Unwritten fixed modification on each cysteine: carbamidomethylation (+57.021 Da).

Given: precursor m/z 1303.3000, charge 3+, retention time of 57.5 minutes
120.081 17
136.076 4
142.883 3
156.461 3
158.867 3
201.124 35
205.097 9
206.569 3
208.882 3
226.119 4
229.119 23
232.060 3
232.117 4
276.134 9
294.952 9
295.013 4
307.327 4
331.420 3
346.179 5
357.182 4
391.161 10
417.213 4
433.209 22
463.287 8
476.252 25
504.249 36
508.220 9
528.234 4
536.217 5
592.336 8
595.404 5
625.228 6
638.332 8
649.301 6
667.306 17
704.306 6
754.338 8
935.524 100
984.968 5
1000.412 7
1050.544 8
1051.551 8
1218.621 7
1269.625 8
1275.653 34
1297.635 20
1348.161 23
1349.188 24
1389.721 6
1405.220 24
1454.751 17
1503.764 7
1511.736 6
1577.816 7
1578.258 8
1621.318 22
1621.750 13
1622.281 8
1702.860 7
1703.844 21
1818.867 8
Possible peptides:
- DIFGAYSMDVITGTSFGVNIDSLNNPQDPFVESTKK selected as M+1	90%
Formula: C173H264N42O59S
Calculated mass: 3905.8670 Da
Share of listed intensity explained: 67%
Backbone bonds with an ion: 19 of 35
Protein: Cytochrome P450 3A5 (CYP3A5, P20815)
Organism: Homo sapiens
Neutral mass: 3906.878 Da (M+1 peak)
Ion assignments: 120.081 (imm F), 136.076 (imm Y), 201.124 (a_2), 205.097 (internal FG), 226.119 (internal PQ), 229.119 (b_2), 276.134 (internal FGA), 433.209 (b_4), 463.287 (y_4), 476.252 (a_5), 504.249 (b_5), 592.336 (y_5), 638.332 (y_11 2+), 649.301 (b_6-H2O), 667.306 (b_6), 754.338 (b_7), 935.524 (y_8), 1000.412 (b_9), 1050.544 (y_9), 1051.551 (y_9 M+1), 1218.621 (y_22 2+), 1275.653 (y_11), 1297.635 (y_24 2+), 1348.161 (y_25 2+), 1389.721 (y_12), 1503.764 (y_13), 1511.736 (y_28 2+), 1703.844 (y_15), 1818.867 (y_16)

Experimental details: This one is from Homo sapiens. The digesting enzyme was trypsin. Fragmentation used: HCD.